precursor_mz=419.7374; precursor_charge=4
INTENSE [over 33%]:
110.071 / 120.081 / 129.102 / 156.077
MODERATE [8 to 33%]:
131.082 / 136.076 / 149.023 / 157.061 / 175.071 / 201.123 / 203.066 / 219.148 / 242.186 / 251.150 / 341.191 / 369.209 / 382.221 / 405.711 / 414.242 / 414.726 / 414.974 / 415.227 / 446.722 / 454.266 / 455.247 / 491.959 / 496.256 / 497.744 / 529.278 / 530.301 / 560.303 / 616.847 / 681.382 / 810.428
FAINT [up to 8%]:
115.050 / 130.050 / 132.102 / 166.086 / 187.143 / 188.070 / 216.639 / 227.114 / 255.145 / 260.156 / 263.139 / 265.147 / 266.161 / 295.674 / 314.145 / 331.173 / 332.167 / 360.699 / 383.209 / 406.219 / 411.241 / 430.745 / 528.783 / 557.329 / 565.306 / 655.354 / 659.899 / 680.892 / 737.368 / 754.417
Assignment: SDLKIKVGDRHISAH (99%)
Molecular formula: C72H122N24O22
Calculated monoisotopic mass: 1674.9166 Da
Precursor error: +2.3 ppm
Matched intensity: 48%
Bonds covered: 11 of 14
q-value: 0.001
Protein match: Rabankyrin-5 (ANKFY1, Q9P2R3)
Species: Homo sapiens
Neutral mass: 1674.920 Da
Termini: one end was not made by the enzyme
Residues whose order the peaks leave open: G8-D9, R10-I12
Ion assignments: {"immonium H": 110.07, "y1+": 156.08, "a2+": 175.07, "int IS": 201.12, "b2+": 203.07, "y2+": 227.11, "int LK": 242.19, "int HI": 251.15, "y3+": 314.15, "y9+++": 331.17, "y6++": 360.70, "y8++": 446.72, "y12+++": 454.27, "y13+++": 491.96, "y9++": 496.26, "y14+++": 530.30, "b5+": 557.33, "y10++": 560.30, "y11++": 616.85, "y12++": 680.89}

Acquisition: The sample derives from Homo sapiens. Sample details: material: prefrontal cortex, sarkosyl-insoluble filament extract; clinical group: FTLD-TDP type C; extract: sarkosyl-insoluble, chymotrypsin digest; fraction: 4. For digestion, chymotrypsin was used. Spectra were recorded on Q Exactive Plus using HCD fragmentation.